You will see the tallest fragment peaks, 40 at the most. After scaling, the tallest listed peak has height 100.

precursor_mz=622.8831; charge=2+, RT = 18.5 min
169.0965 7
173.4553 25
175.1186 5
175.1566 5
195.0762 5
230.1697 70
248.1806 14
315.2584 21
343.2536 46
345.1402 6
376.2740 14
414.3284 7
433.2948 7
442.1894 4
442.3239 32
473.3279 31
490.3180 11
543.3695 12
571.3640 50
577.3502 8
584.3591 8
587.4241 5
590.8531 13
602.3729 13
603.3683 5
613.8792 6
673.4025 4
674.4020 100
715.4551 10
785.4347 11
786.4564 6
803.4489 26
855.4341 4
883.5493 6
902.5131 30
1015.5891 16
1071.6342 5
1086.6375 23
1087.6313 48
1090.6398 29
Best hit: [TMT6plex]-LVEPSGGK[TMT6plex] - 0.99
Mods: a TMT 6/10/11-plex tag on the N-terminus and a TMT 6/10/11-plex tag on K8 | Elemental formula: C50[13C]8H99N11[15N]2O16 | Precursor error: -2.0 ppm | Share of listed intensity explained: 60% | Cleavages seen: 7 of 7 | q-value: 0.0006 | Neutral mass: 1243.752 Da | Order not fixed by the main ion series: none
Fragment matches: intact tag 230.17, a1 315.26, b1 343.25, y1 376.27, a2 414.33, y2 433.29, b2 442.32, y3 490.32, a3 543.37, b3 571.36, y4 577.35, parent-H2O++ 613.88, y5 674.40, y6-H2O 785.43, y6 803.45, y7 902.51

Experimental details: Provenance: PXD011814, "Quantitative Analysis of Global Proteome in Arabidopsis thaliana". Sample origin: Arabidopsis thaliana. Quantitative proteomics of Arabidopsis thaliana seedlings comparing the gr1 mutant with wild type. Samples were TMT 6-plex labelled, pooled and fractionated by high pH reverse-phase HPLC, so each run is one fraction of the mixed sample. The sample: material: seedling. Digested with trypsin. Fragmentation was carried out by HCD, with Q Exactive as the instrument.